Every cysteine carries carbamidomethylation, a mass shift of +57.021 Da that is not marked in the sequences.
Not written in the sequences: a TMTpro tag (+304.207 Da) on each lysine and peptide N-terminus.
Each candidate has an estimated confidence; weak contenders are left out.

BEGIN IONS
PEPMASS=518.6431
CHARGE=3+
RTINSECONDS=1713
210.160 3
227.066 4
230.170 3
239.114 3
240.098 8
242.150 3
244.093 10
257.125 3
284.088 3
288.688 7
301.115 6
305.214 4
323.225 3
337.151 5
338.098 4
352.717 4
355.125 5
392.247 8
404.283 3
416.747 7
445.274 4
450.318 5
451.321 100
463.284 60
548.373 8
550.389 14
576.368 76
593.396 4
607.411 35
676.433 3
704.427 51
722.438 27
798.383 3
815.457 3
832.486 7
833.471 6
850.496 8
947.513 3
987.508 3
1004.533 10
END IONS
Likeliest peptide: SALQQDGVK
Conf.: 99%
Modifications: only the fixed ones | Formula: C55[13C]14H118N14[15N]4O21 | Monoisotopic mass: 1552.9070 Da | Error: +0.3 ppm | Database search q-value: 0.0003 | From protein: Rho-related GTP-binding protein RhoG (Rhog, P84096) | Species: Mus musculus | Peptide ends: one end was not made by the enzyme | Order not fixed by the main ion series: none
Peak labels:
m/z 242.150: LQ internal
m/z 244.093: QD internal
m/z 257.125: QQ internal
m/z 301.115: QDG internal
m/z 305.214: intact tag
m/z 352.717: y4-H2O^2
m/z 392.247: b1
m/z 416.747: y5-H2O^2
m/z 445.274: b2-H2O
m/z 451.321: y1
m/z 463.284: b2
m/z 548.373: a3
m/z 550.389: y2
m/z 576.368: b3
m/z 607.411: y3
m/z 676.433: a4
m/z 704.427: b4
m/z 722.438: y4
m/z 815.457: b5-NH3
m/z 832.486: b5
m/z 833.471: y5-NH3
m/z 850.496: y5
m/z 947.513: b6
m/z 987.508: b7-NH3
m/z 1004.533: b7

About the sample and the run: The sample under study is from Mus musculus. The sample: extract: streptavidin-enriched biotinylated proteins; fraction: fraction 6. The protein sample was treated with trypsin for digestion. The method of fragmentation was HCD.